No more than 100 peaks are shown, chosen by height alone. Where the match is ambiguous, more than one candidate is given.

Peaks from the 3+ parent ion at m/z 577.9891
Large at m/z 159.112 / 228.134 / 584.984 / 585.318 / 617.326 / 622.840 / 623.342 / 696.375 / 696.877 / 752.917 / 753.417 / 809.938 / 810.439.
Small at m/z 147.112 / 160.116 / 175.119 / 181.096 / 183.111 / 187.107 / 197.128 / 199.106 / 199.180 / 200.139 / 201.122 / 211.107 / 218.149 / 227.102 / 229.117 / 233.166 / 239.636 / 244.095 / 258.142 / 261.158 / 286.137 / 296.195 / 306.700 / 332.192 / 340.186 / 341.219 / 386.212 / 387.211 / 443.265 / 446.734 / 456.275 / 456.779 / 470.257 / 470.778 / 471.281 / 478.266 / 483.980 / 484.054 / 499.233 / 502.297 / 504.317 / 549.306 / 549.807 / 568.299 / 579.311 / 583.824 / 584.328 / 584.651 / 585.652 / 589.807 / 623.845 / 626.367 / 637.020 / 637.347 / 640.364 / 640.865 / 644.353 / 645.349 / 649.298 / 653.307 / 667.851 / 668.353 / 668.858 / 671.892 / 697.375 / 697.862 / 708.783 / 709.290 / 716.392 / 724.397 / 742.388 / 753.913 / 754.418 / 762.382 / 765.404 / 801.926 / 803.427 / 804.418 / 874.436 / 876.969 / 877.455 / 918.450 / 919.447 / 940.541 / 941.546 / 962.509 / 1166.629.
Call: INIFFADIADRAPLR [almost certain, 99%]
Molecular formula: C80H126N22O21 | Theoretical neutral mass: 1730.9468 Da | Mass error: -0.8 ppm | Share of listed intensity explained: 48% | From protein: Cof-like hydrolase (CLOSTASPAR_01072, C0CVR9) | Position in protein: 160-174 | Species: [Clostridium] asparagiforme | Order not shown by the fragments: A6-D7, I8-D10, R11-L14
Ions assigned: 696.375 [y12^2+], 752.917 [y13^2+], 622.840 [y11^2+], 753.417 [y13^2+ 13C], 696.877 [y12^2+ 13C], 228.134 [b2], 809.938 [y14^2+], 623.342 [y11^2+ 13C], 810.439 [y14^2+ 13C], 456.275 [y8^2+], 549.306 [y10^2+], 697.375 [y12^2+ 13C2], 549.807 [y10^2+ 13C], 200.139 [a2], 456.779 [y8^2+ 13C], 306.700 [y5^2+], 623.845 [y11^2+ 13C2], 175.119 [y1], 753.913 [y13^2+ 13C2], 754.418 [y13^2+ 13C3], 341.219 [b3], 211.107 [b2-17]

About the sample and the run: Sample conditions: material: cell lysate; treatment: vehicle (DMSO); time: 4 h. Proteins were cut into peptides with trypsin. Recorded on Orbitrap Fusion.